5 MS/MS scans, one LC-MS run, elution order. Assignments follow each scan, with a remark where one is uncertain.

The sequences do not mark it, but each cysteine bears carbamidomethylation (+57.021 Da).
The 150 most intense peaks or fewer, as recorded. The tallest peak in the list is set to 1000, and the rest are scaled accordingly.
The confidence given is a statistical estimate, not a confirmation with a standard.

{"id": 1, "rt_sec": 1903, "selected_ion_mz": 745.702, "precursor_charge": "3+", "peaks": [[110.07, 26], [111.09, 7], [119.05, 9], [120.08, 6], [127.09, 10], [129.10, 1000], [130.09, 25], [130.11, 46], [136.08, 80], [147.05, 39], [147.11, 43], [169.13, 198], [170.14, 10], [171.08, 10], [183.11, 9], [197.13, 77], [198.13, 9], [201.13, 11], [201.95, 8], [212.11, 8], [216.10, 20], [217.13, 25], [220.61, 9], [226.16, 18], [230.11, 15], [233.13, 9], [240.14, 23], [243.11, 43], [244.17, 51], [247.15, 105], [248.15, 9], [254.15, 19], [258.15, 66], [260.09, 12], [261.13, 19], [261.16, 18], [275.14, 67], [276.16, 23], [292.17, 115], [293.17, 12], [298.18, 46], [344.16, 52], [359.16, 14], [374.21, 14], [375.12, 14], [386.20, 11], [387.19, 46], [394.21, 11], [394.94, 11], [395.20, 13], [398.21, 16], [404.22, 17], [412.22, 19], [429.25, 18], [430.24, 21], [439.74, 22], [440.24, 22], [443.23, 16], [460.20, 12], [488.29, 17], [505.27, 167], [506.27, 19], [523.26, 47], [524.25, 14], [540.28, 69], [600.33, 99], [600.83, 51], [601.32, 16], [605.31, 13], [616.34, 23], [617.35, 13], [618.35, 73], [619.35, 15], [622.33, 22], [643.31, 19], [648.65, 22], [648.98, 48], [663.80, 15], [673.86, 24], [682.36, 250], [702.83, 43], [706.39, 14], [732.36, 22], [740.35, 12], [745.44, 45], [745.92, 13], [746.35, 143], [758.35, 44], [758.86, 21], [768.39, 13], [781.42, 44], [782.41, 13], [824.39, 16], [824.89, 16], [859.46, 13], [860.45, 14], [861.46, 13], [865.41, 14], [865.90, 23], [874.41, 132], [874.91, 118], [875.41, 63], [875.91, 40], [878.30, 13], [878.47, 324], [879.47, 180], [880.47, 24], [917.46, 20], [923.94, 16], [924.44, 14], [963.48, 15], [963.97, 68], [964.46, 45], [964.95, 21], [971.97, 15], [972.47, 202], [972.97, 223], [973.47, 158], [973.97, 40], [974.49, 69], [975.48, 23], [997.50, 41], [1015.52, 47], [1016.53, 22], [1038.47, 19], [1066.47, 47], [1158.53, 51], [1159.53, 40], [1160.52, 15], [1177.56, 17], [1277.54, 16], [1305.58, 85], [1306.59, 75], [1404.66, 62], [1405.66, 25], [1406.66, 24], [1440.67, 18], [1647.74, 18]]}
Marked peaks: 147.11 = y1, 276.16 = y2, 404.22 = y3, 505.27 = y4, 618.35 = y5, 781.42 = y6, 878.47 = y7, 439.74 = y7^2, 1015.52 = y8, 874.41 = y14^2, 923.94 = y15^2, 972.47 = y16^2, 648.65 = y16^3, 292.17 = b2, 488.29 = b4, 129.10 = y1-H2O, 130.09 = y1-NH3, 258.15 = y2-H2O, 386.20 = y3-H2O, 387.19 = y3-NH3, 600.33 = y5-H2O, 860.45 = y7-H2O, 1158.53 = y9-NH3, 865.41 = y14-H2O^2, 865.90 = y14-NH3^2, 963.97 = y16-NH3^2, 275.14 = b2-NH3, 971.97 = b16-NH3^2, 298.18 = int(PVT), 359.16 = int(TQE), 374.21 = int(PYL), 732.36 = int(PYLTQE), 110.07 = H immonium, 136.08 = Y immonium, 130.11 = y1-H2O+i, 293.17 = b2+i, 440.24 = y7^2+i, 506.27 = y4+i, 619.35 = y5+i, 648.98 = y16^3+i, 861.46 = y7-H2O+i, 874.91 = y14^2+i, 875.41 = y14^2+2i, 875.91 = y14^2+3i, 879.47 = y7+i, 880.47 = y7+2i, 924.44 = y15^2+i, 964.46 = y16-NH3^2+i, 972.97 = y16^2+i, 973.47 = y16^2+2i, 1016.53 = y8+i, 1159.53 = y9-NH3+i, 1160.52 = y9-NH3+2i
Best match: YKPVTN(+0.98)QVECHPYLTQEK 0.55; else YKPVTNQ(+0.98)VECHPYLTQEK 0.40
Same sequence; the site is what is uncertain.
Observed mass: 2234.084 Da

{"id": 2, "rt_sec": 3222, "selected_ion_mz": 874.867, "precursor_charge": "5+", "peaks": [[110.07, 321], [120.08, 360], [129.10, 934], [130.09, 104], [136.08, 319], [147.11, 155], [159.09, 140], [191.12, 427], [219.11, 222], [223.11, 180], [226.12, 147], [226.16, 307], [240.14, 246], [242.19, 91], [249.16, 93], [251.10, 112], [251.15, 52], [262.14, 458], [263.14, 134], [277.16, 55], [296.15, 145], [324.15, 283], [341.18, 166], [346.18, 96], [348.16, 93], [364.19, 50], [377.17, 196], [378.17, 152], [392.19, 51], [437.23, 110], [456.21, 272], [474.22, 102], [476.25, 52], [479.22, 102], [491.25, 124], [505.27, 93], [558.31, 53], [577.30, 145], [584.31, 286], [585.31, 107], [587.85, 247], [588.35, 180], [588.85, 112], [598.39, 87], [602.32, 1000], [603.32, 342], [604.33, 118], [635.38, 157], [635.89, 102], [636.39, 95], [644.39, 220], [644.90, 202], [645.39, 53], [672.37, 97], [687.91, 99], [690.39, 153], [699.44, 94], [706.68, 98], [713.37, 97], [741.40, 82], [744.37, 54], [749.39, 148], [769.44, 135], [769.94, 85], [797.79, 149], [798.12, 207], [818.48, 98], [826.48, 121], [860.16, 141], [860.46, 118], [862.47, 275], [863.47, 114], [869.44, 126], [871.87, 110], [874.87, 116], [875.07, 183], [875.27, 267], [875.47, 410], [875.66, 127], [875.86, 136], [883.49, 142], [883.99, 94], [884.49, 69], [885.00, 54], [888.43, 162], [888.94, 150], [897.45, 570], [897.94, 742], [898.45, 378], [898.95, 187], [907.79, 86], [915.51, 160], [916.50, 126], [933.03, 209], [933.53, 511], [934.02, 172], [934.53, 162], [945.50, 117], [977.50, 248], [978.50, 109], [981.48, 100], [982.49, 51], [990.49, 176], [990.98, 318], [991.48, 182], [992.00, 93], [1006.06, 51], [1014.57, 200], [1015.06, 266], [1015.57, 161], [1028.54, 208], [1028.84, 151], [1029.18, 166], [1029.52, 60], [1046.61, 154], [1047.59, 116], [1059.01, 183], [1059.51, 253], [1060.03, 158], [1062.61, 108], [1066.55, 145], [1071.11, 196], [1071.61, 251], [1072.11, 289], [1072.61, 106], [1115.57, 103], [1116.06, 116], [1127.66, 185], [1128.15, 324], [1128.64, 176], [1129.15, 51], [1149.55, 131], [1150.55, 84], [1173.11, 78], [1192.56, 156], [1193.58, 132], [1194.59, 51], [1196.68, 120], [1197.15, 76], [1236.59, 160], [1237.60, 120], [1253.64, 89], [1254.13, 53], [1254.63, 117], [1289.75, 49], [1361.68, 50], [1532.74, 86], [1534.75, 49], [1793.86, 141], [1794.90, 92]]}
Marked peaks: 147.11 = y1, 262.14 = y2, 377.17 = y3, 505.27 = y4, 602.32 = y5, 749.39 = y6, 862.47 = y7, 977.50 = y8, 1149.55 = y10, 1236.59 = y11, 1793.86 = y16, 897.45 = y16^2, 990.49 = y17^2, 1059.01 = y18^2, 1115.57 = y19^2, 1253.64 = y21^2, 219.11 = b2, 348.16 = b3, 476.25 = b4, 577.30 = b5, 690.39 = b6, 818.48 = b7, 1046.61 = b9, 587.85 = b10^2, 644.39 = b11^2, 687.91 = b12^2, 769.44 = b13^2, 883.49 = b15^2, 933.03 = b16^2, 1014.57 = b17^2, 1071.11 = b18^2, 1127.66 = b19^2, 797.79 = b20^3, 129.10 = y1-H2O, 130.09 = y1-NH3, 584.31 = y5-H2O, 888.43 = y16-H2O^2, 981.48 = y17-H2O^2, 672.37 = b6-H2O, 915.51 = b8-H2O, 916.50 = b8-NH3, 635.38 = b11-H2O^2, 1006.06 = b17-NH3^2, 1062.61 = b18-NH3^2, 191.12 = a2, 874.87 = p^5, 223.11 = int(SY-CO), 226.12 = int(PQ), 226.16 = int(PK), 242.19 = int(LK), 249.16 = int(YL-CO), 251.10 = int(SY), 251.15 = int(IH), 263.14 = int(VY), 277.16 = int(YL), 296.15 = int(HW-CO), 324.15 = int(HW), 341.18 = int(PKD), 346.18 = int(LSY-H2O), 364.19 = int(LSY), 378.17 = int(DVY), 392.19 = int(YLD), 437.23 = int(IHW), 456.21 = int(PKDD), 479.22 = int(SYLD), 491.25 = int(YLDV), 558.31 = int(PQGFK), 110.07 = H immonium, 120.08 = F immonium, 136.08 = Y immonium, 159.09 = W immonium, 585.31 = y5-H2O+i, 588.35 = b10^2+i, 588.85 = b10^2+2i, 603.32 = y5+i, 604.33 = y5+2i, 635.89 = b11-H2O^2+i, 636.39 = b11-H2O^2+2i, 644.90 = b11^2+i, 769.94 = b13^2+i, 798.12 = b20^3+i, 875.07 = p^5+i, 875.27 = p^5+2i, 875.47 = p^5+3i, 883.99 = b15^2+i, 884.49 = b15^2+2i, 897.94 = y16^2+i, 898.45 = y16^2+2i, 898.95 = y16^2+3i, 978.50 = y8+i, 1015.06 = b17^2+i, 1015.57 = b17^2+2i, 1059.51 = y18^2+i, 1071.61 = b18^2+i, 1072.11 = b18^2+2i, 1072.61 = b18^2+3i, 1128.15 = b19^2+i, 1150.55 = y10+i, 1237.60 = y11+i
Best match: AFEKTLKDLKLSYLDVYLIHWPQGFKSGDDLFPKDDK 0.99
Calculated mass: 4369.2675 Da | Observed mass: 4369.299 Da | Order taken from the database: A1-F2, D8-L9, L14-D15, P22-K26, G28-D29

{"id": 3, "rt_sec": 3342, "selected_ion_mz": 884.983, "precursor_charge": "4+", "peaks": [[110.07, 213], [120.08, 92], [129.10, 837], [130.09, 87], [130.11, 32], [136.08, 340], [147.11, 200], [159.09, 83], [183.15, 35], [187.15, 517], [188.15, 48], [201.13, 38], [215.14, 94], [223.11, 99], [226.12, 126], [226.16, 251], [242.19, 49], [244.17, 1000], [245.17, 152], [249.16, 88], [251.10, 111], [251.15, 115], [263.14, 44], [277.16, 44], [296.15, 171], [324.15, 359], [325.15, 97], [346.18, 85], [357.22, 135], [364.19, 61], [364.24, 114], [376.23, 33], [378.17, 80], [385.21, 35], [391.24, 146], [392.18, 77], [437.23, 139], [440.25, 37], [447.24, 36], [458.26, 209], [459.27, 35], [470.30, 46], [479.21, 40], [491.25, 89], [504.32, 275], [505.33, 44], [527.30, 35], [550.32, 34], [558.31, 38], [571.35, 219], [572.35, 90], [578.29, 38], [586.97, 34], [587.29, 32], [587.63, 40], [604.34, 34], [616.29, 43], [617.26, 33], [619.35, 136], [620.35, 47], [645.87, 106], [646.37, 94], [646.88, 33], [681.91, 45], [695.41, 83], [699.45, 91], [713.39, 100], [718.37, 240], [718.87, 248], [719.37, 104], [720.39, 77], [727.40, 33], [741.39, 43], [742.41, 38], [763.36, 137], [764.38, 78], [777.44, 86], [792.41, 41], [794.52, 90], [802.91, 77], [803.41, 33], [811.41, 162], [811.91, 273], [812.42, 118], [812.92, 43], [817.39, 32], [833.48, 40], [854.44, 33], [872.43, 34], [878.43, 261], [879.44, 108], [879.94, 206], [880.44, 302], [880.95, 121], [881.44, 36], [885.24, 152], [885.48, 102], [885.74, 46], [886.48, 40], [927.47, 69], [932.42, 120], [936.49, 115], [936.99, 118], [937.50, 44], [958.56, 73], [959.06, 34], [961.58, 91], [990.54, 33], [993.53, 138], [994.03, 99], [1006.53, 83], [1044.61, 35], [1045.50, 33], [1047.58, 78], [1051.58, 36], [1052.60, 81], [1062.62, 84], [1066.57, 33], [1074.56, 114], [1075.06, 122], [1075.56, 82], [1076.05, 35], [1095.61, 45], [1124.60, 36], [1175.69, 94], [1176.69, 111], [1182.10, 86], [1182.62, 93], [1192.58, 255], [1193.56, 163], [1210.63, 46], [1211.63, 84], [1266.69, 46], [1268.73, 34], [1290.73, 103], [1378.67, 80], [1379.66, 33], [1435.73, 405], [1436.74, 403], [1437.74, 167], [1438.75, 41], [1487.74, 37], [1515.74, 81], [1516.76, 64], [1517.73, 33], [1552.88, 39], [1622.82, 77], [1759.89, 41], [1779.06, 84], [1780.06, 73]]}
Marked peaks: 147.11 = y1, 244.17 = y2, 391.24 = y3, 504.32 = y4, 619.35 = y5, 878.43 = y8, 1006.53 = y9, 385.21 = y10^3, 1210.63 = y11, 1435.73 = y13, 718.37 = y13^2, 811.41 = y14^2, 879.94 = y15^2, 586.97 = y15^3, 936.49 = y16^2, 1074.56 = y18^2, 215.14 = b2, 458.26 = b4, 571.35 = b5, 699.45 = b6, 1062.62 = b9, 1175.69 = b10, 1290.73 = b11, 645.87 = b11^2, 695.41 = b12^2, 1552.88 = b13, 833.48 = b14^2, 1779.06 = b15, 958.56 = b16^2, 1051.58 = b17^2, 129.10 = y1-H2O, 130.09 = y1-NH3, 226.16 = y2-H2O, 802.91 = y14-NH3^2, 927.47 = y16-H2O^2, 440.25 = b4-H2O, 794.52 = b7-H2O, 1044.61 = b9-H2O, 187.15 = a2, 201.13 = int(LS), 223.11 = int(SY-CO), 226.12 = int(PQ), 242.19 = int(LK), 249.16 = int(YL-CO), 251.10 = int(SY), 251.15 = int(IH), 263.14 = int(VY), 277.16 = int(YL), 296.15 = int(HW-CO), 324.15 = int(HW), 357.22 = int(LKD), 364.24 = int(LIH), 376.23 = int(VYL), 378.17 = int(DVY), 392.18 = int(YLD), 437.23 = int(IHW), 470.30 = int(LKDL), 491.25 = int(YLDV), 527.30 = int(YLIH), 550.32 = int(LIHW), 558.31 = int(PQGFK), 110.07 = H immonium, 120.08 = F immonium, 136.08 = Y immonium, 159.09 = W immonium, 130.11 = y1-H2O+i, 188.15 = a2+i, 245.17 = y2+i, 325.15 = int(HW)+i, 459.27 = b4+i, 505.33 = y4+i, 572.35 = b5+i, 620.35 = y5+i, 646.37 = b11^2+i, 646.88 = b11^2+2i, 718.87 = y13^2+i, 719.37 = y13^2+2i, 879.44 = y8+i, 880.44 = y15^2+i, 880.95 = y15^2+2i, 881.44 = y15^2+3i, 936.99 = y16^2+i, 937.50 = y16^2+2i, 959.06 = b16^2+i, 1075.06 = y18^2+i, 1075.56 = y18^2+2i, 1176.69 = b10+i, 1436.74 = y13+i, 1437.74 = y13+2i, 1438.75 = y13+3i, 1780.06 = b15+i
Best match: TLKDLKLSYLDVYLIHWPQGFKSGDDLFPK 0.99
Calculated mass: 3535.8755 Da | Observed mass: 3535.903 Da | Order taken from the database: T1-L2, K3-D4, L7-Y9, P18-Q19, S23-D25

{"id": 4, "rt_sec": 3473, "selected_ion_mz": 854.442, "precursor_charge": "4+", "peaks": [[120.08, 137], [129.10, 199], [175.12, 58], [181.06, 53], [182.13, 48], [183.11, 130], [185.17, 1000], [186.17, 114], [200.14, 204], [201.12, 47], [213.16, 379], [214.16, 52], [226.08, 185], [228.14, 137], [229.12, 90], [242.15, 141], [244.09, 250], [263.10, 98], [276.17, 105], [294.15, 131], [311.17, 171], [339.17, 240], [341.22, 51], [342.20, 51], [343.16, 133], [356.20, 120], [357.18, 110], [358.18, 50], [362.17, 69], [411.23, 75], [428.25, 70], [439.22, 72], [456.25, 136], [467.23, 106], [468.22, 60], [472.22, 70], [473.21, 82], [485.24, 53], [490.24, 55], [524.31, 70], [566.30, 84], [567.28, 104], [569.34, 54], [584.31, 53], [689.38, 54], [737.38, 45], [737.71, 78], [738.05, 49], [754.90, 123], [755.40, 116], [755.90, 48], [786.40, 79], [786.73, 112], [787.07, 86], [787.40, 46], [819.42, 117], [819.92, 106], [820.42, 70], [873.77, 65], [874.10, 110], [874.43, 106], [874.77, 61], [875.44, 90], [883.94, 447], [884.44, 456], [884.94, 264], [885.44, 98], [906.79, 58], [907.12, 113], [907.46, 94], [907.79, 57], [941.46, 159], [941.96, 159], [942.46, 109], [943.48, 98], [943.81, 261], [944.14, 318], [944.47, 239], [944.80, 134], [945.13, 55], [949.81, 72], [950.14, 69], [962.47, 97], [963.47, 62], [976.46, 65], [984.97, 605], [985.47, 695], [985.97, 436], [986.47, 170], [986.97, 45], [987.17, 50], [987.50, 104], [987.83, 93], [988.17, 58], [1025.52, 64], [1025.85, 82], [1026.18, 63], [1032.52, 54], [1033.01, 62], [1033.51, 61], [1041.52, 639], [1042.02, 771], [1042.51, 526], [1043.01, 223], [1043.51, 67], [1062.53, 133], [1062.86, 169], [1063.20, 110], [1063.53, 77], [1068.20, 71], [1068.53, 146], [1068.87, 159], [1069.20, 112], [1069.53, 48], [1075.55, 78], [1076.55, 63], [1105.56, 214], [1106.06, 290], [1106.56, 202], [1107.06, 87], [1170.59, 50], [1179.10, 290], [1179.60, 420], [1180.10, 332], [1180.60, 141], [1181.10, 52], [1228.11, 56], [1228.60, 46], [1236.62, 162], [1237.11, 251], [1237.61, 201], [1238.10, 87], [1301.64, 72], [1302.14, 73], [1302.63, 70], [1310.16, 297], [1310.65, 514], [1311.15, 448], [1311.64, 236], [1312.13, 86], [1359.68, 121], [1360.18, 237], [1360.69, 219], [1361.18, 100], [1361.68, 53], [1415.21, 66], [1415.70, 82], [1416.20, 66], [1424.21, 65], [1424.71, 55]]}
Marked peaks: 175.12 = y1, 689.38 = y11^2, 754.90 = y12^2, 819.42 = y13^2, 883.94 = y14^2, 941.46 = y15^2, 984.97 = y16^2, 1041.52 = y17^2, 1105.56 = y18^2, 737.38 = y18^3, 1179.10 = y19^2, 786.40 = y19^3, 1236.62 = y20^2, 1310.16 = y21^2, 873.77 = y21^3, 1359.68 = y22^2, 906.79 = y22^3, 987.17 = y24^3, 1068.20 = y26^3, 213.16 = b2, 342.20 = b3, 456.25 = b4, 569.34 = b5, 962.47 = y7-NH3, 1075.55 = y8-NH3, 976.46 = y16-NH3^2, 1032.52 = y17-H2O^2, 1170.59 = y19-NH3^2, 1228.11 = y20-NH3^2, 1301.64 = y21-NH3^2, 1415.21 = y23-NH3^2, 439.22 = b4-NH3, 185.17 = a2, 428.25 = a4, 183.11 = int(LS-H2O), 200.14 = int(NI-CO), 201.12 = int(LS), 226.08 = int(EN-H2O), 228.14 = int(NI), 229.12 = int(VE), 242.15 = int(IQ), 244.09 = int(EN), 263.10 = int(FD), 276.17 = int(FK), 339.17 = int(ENI-H2O), 341.22 = int(IQV), 343.16 = int(VEN), 356.20 = int(NIQ), 357.18 = int(ENI), 362.17 = int(VFD), 485.24 = int(ENIQ), 490.24 = int(QVFD), 120.08 = F immonium, 186.17 = a2+i, 214.16 = b2+i, 358.18 = int(ENI)+i, 737.71 = y18^3+i, 738.05 = y18^3+2i, 755.40 = y12^2+i, 755.90 = y12^2+2i, 786.73 = y19^3+i, 787.07 = y19^3+2i, 787.40 = y19^3+3i, 819.92 = y13^2+i, 820.42 = y13^2+2i, 874.10 = y21^3+i, 874.43 = y21^3+2i, 874.77 = y21^3+3i, 884.44 = y14^2+i, 884.94 = y14^2+2i, 885.44 = y14^2+3i, 907.12 = y22^3+i, 907.46 = y22^3+2i, 907.79 = y22^3+3i, 941.96 = y15^2+i, 942.46 = y15^2+2i, 963.47 = y7-NH3+i, 985.47 = y16^2+i, 985.97 = y16^2+2i, 986.47 = y16^2+3i, 987.50 = y24^3+i, 987.83 = y24^3+2i, 988.17 = y24^3+3i, 1033.01 = y17-H2O^2+i, 1033.51 = y17-H2O^2+2i, 1042.02 = y17^2+i, 1042.51 = y17^2+2i, 1043.01 = y17^2+3i, 1068.53 = y26^3+i, 1068.87 = y26^3+2i, 1069.20 = y26^3+3i, 1076.55 = y8-NH3+i, 1106.06 = y18^2+i, 1106.56 = y18^2+2i, 1107.06 = y18^2+3i, 1179.60 = y19^2+i, 1180.10 = y19^2+2i, 1180.60 = y19^2+3i, 1228.60 = y20-NH3^2+i, 1237.11 = y20^2+i, 1237.61 = y20^2+2i, 1238.10 = y20^2+3i, 1302.14 = y21-NH3^2+i, 1302.63 = y21-NH3^2+2i, 1310.65 = y21^2+i, 1311.15 = y21^2+2i, 1311.64 = y21^2+3i, 1360.18 = y22^2+i, 1360.69 = y22^2+2i, 1361.18 = y22^2+3i, 1415.70 = y23-NH3^2+i, 1416.20 = y23-NH3^2+2i
Best match: IVENIQVFDFKLSDEEMATILSFNRNWR 0.99
Calculated mass: 3413.7078 Da | Observed mass: 3413.739 Da | Order taken from the database: I1-V2, A18-W27

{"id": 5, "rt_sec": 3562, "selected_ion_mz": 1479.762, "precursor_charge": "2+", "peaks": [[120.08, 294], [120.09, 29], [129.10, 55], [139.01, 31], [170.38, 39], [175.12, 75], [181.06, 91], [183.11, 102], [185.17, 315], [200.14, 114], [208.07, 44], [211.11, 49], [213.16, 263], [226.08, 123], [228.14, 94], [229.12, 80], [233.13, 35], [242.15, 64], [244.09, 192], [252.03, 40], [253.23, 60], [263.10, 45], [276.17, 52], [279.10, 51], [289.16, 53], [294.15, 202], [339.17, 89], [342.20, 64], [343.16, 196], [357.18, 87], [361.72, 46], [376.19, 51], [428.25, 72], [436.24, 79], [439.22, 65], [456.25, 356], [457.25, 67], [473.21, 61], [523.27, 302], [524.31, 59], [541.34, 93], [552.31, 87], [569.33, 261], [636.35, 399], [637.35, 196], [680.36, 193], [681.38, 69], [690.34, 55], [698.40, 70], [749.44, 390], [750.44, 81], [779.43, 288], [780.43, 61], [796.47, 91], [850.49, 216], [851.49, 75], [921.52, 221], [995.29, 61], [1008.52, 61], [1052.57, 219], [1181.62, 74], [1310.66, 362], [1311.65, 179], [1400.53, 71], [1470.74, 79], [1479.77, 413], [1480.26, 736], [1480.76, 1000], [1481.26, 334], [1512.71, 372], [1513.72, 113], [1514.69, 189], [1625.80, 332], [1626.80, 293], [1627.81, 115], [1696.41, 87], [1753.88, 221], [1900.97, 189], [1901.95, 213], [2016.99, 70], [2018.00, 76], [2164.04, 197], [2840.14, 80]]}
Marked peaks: 175.12 = y1, 289.16 = y2, 436.24 = y3, 523.27 = y4, 636.35 = y5, 749.44 = y6, 850.49 = y7, 921.52 = y8, 1052.57 = y9, 1181.62 = y10, 1310.66 = y11, 1512.71 = y13, 1625.80 = y14, 1753.88 = y15, 1900.97 = y16, 213.16 = b2, 342.20 = b3, 456.25 = b4, 569.33 = b5, 796.47 = b7, 439.22 = b4-NH3, 552.31 = b5-NH3, 680.36 = b6-NH3, 779.43 = b7-NH3, 185.17 = a2, 428.25 = a4, 541.34 = a5, 1470.74 = p-H2O^2, 1479.77 = p^2, 200.14 = int(NI-CO), 211.11 = int(VE-H2O), 226.08 = int(EN-H2O), 228.14 = int(NI), 229.12 = int(VE), 242.15 = int(IQ), 244.09 = int(EN), 263.10 = int(FD), 276.17 = int(FK), 339.17 = int(ENI-H2O), 343.16 = int(VEN), 357.18 = int(ENI), 120.08 = F immonium, 457.25 = b4+i, 637.35 = y5+i, 750.44 = y6+i, 851.49 = y7+i, 1311.65 = y11+i, 1480.26 = p^2+i, 1480.76 = p^2+2i, 1481.26 = p^2+3i, 1513.72 = y13+i, 1626.80 = y14+i, 1627.81 = y14+2i
Best match: IVENIQVFDFKLSDEEMATILSFNR 0.99
Calculated mass: 2957.4845 Da | Observed mass: 2957.509 Da | Order taken from the database: I1-V2, Q6-V7, F8-D9, S13-D14

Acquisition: The biological material was derived from Homo sapiens. Cleavage enzyme: trypsin. Fragmentation by HCD.